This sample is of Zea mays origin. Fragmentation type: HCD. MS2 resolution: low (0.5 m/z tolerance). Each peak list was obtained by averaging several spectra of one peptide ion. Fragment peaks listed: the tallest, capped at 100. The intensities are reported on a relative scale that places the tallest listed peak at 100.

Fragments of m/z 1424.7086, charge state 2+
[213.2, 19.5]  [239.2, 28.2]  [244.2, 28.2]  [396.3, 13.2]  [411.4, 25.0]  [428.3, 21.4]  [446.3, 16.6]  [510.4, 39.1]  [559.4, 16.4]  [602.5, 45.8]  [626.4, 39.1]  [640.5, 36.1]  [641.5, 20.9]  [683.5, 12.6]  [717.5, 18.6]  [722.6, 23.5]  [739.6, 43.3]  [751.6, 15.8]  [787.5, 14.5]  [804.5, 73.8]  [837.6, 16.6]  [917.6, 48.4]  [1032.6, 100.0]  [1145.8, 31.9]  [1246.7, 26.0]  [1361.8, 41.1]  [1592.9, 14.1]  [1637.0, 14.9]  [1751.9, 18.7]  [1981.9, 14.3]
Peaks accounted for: y5 602.5 | y6 717.5 | y7 804.5 | y8 917.6 | y9 1032.6 | y10 1145.8 | y11 1246.7 | y12 1361.8 | y14 1637.0 | y15 1751.9 | y17 1981.9 | b6 640.5 | b7 739.6 | y7-NH3 787.5 | b7-NH3 722.6
Peptide matches:
#1 IAVIENVGATEDQFDTIDLSDNEIVK (very strong)
Molecular formula: C123H198N30O47
Calculated monoisotopic mass: 2847.4026 Da
Matched intensity: 63%
Bonds covered: 13 of 25
Residues the ladder does not order: I1-N6, G8-A9, T10-E11, Q13-F14, N22-K26